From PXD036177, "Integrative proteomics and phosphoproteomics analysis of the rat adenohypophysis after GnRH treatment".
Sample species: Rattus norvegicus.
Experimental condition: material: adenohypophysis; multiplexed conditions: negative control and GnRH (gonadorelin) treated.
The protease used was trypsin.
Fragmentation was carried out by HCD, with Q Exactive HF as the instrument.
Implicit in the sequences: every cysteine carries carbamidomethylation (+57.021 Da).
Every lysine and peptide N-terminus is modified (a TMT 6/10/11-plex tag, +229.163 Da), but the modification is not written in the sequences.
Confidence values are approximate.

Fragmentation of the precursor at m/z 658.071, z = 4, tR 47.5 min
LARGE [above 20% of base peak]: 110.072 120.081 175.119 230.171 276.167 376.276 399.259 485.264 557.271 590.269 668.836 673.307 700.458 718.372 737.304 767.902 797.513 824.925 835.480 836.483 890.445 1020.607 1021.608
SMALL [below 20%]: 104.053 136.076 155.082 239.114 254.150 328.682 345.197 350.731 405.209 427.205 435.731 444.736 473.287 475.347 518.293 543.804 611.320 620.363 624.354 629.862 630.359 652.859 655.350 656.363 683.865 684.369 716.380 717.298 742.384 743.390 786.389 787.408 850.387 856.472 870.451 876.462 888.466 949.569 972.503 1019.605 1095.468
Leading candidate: DPDCFKDVVNMLM(ox)YHDR 99%
Calculated monoisotopic mass: 2628.2540 Da | Bonds covered: 12 of 16 | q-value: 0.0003 | Source protein: Glycogen phosphorylase, brain form (Pygb, P53534) | Order not shown by the fragments: P2-D3, C4-K6, H15-D16
Annotation:
- immonium M, 104.053
- immonium H, 110.072
- immonium F, 120.081
- immonium Y, 136.076
- y1, 175.119
- cleaved tag, 230.171
- b1, 345.197
- y3, 427.205
- b3, 557.271
- y4, 590.269
- b6 2+, 611.320
- internal-FKD, 620.363
- b7 2+, 668.836
- y5-CH4SO, 673.307
- b8 2+, 718.372
- y5, 737.304
- b9 2+, 767.902
- y6-CH4SO, 786.389
- b10 2+, 824.925
- y6, 850.387
- b11 2+, 890.445
- y8, 1095.468